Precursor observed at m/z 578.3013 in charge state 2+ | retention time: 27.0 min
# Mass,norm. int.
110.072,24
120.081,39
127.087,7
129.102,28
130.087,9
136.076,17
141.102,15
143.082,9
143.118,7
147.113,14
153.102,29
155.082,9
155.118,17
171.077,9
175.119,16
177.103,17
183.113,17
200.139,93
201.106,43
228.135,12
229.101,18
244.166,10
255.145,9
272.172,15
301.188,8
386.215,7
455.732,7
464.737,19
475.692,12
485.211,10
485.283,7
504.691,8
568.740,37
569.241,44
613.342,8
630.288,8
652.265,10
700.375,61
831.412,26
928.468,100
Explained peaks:
  175.119 y1
  200.139 a2
  201.106 int PM-CO
  228.135 b2
  229.101 int PM
  255.145 y2-NH3
  272.172 y2
  386.215 y3
  455.732 y8-H2O++
  464.737 y8++
  485.283 y4
  613.342 y5
  700.375 y6
  831.412 y7
  928.468 y8
Interpretation: NIPMSQVNPR
Estimated probability: 0.99
Modified residues: none
Molecular formula: C48H82N16O15S
Precursor mass error: +1.2 ppm
Source protein: Sodium/potassium-transporting ATPase subunit alpha-2 (ATP1A2, P50993)
Position in protein: 646-655
Species: Homo sapiens
Termini: one end was not made by the enzyme

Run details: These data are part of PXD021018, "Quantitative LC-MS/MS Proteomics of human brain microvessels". The biological material was derived from Homo sapiens. The proteins underwent trypsin digestion. Mass spectrometer Q Exactive HF, fragmentation HCD.